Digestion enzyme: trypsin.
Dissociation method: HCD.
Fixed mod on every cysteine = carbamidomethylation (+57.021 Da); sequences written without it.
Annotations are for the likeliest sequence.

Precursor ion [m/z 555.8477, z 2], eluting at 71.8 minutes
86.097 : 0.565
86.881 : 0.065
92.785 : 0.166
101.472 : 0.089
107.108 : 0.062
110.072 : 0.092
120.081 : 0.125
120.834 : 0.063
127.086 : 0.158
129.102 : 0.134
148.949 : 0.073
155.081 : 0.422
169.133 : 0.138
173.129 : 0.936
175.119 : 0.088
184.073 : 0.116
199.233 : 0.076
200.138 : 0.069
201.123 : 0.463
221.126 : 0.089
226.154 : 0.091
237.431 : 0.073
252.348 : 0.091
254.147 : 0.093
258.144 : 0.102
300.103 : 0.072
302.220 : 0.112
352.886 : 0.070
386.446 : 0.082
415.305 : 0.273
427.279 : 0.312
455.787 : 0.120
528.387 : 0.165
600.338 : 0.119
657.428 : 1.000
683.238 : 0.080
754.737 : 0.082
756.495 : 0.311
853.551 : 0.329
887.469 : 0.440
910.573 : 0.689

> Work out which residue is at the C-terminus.
Arginine, R.

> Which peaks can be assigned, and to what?
302.220 = y2 +LR[Methyl], 415.305 = y3 +L, 528.387 = y4 +L, 657.428 = y5 +E, 756.495 = y6 +V, 853.551 = y7 +P, 427.279 = y7(2+), 910.573 = y8 +G, 455.787 = y8(2+), 201.123 = b2 +SL, 258.144 = b3 +G, 173.129 = a2, 127.086 = GP-CO internal, 155.081 = GP internal, 86.097 = imm L/I

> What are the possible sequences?
SLGPVELLLR[Methyl]
Estimated probability: 99%

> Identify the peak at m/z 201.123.
Ion b2 is the peak at m/z 201.123: the first 2 residues (SL), charge 1+.

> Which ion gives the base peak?
The signal at m/z 657.428 corresponds to y5, namely the last 5 residues (ELLLR), charge 1+.